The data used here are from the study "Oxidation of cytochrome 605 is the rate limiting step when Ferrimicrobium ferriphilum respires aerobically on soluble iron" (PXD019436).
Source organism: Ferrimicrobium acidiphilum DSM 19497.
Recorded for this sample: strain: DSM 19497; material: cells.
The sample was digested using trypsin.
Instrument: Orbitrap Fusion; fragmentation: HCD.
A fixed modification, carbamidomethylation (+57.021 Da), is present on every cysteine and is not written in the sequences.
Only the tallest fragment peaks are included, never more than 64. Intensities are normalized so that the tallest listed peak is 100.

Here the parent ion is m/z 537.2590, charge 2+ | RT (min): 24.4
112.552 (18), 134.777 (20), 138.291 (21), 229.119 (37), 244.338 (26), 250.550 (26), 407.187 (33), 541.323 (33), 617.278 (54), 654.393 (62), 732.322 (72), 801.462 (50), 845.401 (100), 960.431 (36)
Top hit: LDLDEDTPR
Certainty: 0.99
Mods: none
Share of listed intensity explained: 42%
Backbone bonds with an ion: 3 of 8
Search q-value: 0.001
From protein: Glycerol kinase (glpK1, A0A0D8FUZ7)
Position in protein: 253-261
Observed mass: 1072.503 Da
Specificity: one end was not made by the enzyme
Residues the ladder does not order: D4-R9
Ion assignments:
- 845.401: y7
- 732.322: y6
- 229.119: b2
- 960.431: y8